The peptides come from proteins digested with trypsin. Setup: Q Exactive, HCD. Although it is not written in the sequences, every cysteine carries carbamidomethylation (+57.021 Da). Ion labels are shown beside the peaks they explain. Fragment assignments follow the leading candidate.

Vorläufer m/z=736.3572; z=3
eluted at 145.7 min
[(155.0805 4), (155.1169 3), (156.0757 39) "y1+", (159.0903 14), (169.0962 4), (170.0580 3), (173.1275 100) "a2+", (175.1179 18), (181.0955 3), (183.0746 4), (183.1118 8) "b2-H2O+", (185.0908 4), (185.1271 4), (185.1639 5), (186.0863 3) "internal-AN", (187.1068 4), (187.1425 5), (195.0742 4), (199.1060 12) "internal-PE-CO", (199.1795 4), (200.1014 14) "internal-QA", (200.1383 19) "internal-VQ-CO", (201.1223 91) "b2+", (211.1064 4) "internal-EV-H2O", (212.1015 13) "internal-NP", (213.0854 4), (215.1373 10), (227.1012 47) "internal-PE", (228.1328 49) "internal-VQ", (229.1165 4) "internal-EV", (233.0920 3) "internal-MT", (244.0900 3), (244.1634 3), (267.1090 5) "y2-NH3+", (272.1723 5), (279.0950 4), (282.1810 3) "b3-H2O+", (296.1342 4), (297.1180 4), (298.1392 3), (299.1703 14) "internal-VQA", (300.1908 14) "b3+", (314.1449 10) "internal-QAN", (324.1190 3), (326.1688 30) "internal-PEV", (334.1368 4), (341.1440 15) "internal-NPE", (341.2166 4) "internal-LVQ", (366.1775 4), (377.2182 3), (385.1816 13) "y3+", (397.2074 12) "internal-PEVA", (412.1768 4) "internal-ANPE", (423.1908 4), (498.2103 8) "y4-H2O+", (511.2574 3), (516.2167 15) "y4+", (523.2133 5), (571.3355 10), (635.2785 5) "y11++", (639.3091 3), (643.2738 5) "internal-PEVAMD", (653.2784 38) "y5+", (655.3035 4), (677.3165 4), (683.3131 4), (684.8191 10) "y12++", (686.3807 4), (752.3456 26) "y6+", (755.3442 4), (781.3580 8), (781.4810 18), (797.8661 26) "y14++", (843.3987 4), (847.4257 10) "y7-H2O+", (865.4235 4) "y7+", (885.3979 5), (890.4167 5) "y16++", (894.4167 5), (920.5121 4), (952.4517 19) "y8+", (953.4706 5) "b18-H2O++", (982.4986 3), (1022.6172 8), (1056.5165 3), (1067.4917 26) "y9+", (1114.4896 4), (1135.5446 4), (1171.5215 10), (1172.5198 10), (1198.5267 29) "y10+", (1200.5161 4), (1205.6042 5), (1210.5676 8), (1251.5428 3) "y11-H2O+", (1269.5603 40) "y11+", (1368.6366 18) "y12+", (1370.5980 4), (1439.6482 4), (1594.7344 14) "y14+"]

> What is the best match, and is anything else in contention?
SLVQANPEVAMDSIVHMTQH, probability 0.99

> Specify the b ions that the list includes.
b2 and b3.